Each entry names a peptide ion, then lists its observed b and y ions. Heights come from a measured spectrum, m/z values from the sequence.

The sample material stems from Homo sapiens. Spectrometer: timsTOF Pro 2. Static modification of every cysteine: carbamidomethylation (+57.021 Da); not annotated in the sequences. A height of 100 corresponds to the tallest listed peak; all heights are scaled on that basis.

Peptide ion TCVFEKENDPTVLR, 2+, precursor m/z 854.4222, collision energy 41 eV
```
{262.09, 40} (b2),
{288.20, 61} (y2),
{361.15, 41} (b3),
{508.22, 21} (b4),
{585.37, 100} (y5),
{637.27, 19} (b5),
{700.40, 19} (y6),
{814.44, 14} (y7),
{943.48, 21} (y8),
{1071.58, 34} (y9),
{1123.47, 19} (b9),
{1200.62, 26} (y10),
{1347.69, 17} (y11)
```

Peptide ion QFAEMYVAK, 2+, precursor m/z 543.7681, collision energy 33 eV
```
{218.15, 26} (y2),
{276.13, 12} (b2),
{317.22, 45} (y3),
{347.17, 14} (b3),
{476.21, 9} (b4),
{480.28, 43} (y4),
{611.32, 55} (y5),
{740.36, 49} (y6),
{770.32, 9} (b6),
{811.40, 100} (y7),
{958.47, 8} (y8)
```

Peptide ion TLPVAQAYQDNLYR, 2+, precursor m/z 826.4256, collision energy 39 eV
```
{411.26, 46} (b4),
{451.27, 49} (y3),
{482.30, 100} (b5),
{565.31, 29} (y4),
{610.36, 18} (b6),
{680.34, 50} (y5),
{681.39, 52} (b7),
{808.39, 73} (y6),
{971.46, 44} (y7),
{1042.50, 33} (y8),
{1170.55, 37} (y9),
{1241.59, 46} (y10),
{1437.71, 53} (y12)
```

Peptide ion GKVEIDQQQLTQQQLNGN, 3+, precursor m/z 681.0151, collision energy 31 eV
```
{285.19, 51} (b3),
{304.13, 34} (y3),
{414.23, 36} (b4),
{417.21, 42} (y4),
{449.74, 7} (b8²⁺),
{513.76, 100} (b9²⁺),
{527.32, 34} (b5),
{545.27, 46} (y5),
{570.31, 41} (b10²⁺),
{620.83, 10} (b11²⁺),
{642.35, 39} (b6),
{673.33, 31} (y6),
{748.89, 32} (b13²⁺),
{770.40, 48} (b7),
{812.92, 14} (b14²⁺),
{869.46, 37} (b15²⁺),
{898.46, 23} (b8),
{902.43, 39} (y8),
{926.48, 26} (b16²⁺),
{954.99, 38} (b17²⁺),
{1015.52, 18} (y9),
{1026.52, 23} (b9),
{1139.61, 36} (b10),
{1143.58, 22} (y10)
```

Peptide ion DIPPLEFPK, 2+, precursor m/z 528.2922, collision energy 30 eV
```
{244.17, 73} (y2),
{391.23, 8} (y3),
{520.28, 90} (y4),
{633.36, 88} (y5),
{730.41, 100} (y6),
{812.42, 48} (b7),
{827.47, 99} (y7)
```

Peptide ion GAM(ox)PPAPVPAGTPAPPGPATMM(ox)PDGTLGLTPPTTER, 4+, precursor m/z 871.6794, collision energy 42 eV
```
{276.10, 67} (b3),
{350.68, 79} (y6²⁺),
{373.15, 82} (b4),
{470.21, 100} (b5),
{506.26, 66} (y4),
{541.24, 97} (b6),
{603.31, 51} (y5),
{638.30, 57} (b7),
{700.36, 99} (y6),
{727.88, 88} (y14²⁺),
{737.37, 59} (b8),
{801.40, 57} (y15²⁺),
{801.41, 52} (y7),
{834.42, 37} (b9),
{905.45, 88} (b10),
{914.49, 47} (y8),
{962.48, 84} (b11),
{971.52, 69} (y9),
{1001.48, 80} (y19²⁺),
{1063.52, 36} (b12),
{1078.52, 81} (y21²⁺),
{1084.60, 21} (y10),
{1127.05, 60} (y22²⁺),
{1185.65, 18} (y11),
{1231.61, 73} (b14),
{1454.75, 65} (y14)
```

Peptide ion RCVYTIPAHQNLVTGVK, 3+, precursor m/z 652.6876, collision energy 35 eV
```
{303.20, 69} (y3),
{503.32, 90} (y5),
{549.78, 68} (b9²⁺),
{579.27, 58} (b4),
{582.33, 100} (y11²⁺),
{613.81, 81} (b10²⁺),
{616.40, 50} (y6),
{670.83, 71} (b11²⁺),
{680.32, 67} (b5),
{730.45, 66} (y7),
{793.40, 80} (b6),
{827.43, 6} (b14²⁺),
{855.94, 49} (b15²⁺),
{858.50, 98} (y8),
{905.48, 72} (b16²⁺),
{961.49, 99} (b8),
{995.56, 38} (y9),
{1163.65, 32} (y11)
```

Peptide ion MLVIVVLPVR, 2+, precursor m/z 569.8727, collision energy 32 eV
```
{245.13, 78} (b2),
{344.20, 68} (b3),
{457.28, 85} (b4),
{484.32, 45} (y4),
{583.39, 73} (y5),
{682.46, 100} (y6),
{795.55, 32} (y7),
{894.61, 67} (y8)
```

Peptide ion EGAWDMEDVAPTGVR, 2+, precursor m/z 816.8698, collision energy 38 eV
```
{331.21, 49} (y3),
{432.26, 42} (y4),
{444.19, 43} (b4),
{529.31, 100} (y5),
{559.21, 49} (b5),
{600.35, 75} (y6),
{690.26, 13} (b6),
{699.41, 67} (y7),
{814.44, 30} (y8),
{819.30, 55} (b7),
{934.32, 28} (b8),
{943.48, 73} (y9),
{1033.39, 54} (b9),
{1074.52, 25} (y10),
{1104.43, 42} (b10),
{1189.55, 35} (y11),
{1375.63, 34} (y12)
```

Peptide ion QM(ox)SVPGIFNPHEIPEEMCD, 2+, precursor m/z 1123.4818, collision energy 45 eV
```
{462.20, 100} (b4),
{683.20, 89} (y5),
{729.36, 62} (b7),
{780.25, 100} (y6),
{1256.49, 46} (y10)
```

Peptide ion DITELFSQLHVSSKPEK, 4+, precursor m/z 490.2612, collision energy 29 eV
```
{330.17, 79} (b3),
{373.21, 74} (y3),
{501.30, 34} (y4),
{576.82, 100} (y10²⁺),
{620.34, 90} (y11²⁺),
{675.37, 47} (y6),
{693.87, 59} (y12²⁺),
{750.41, 68} (y13²⁺),
{774.44, 56} (y7),
{814.94, 58} (y14²⁺),
{911.49, 46} (y8)
```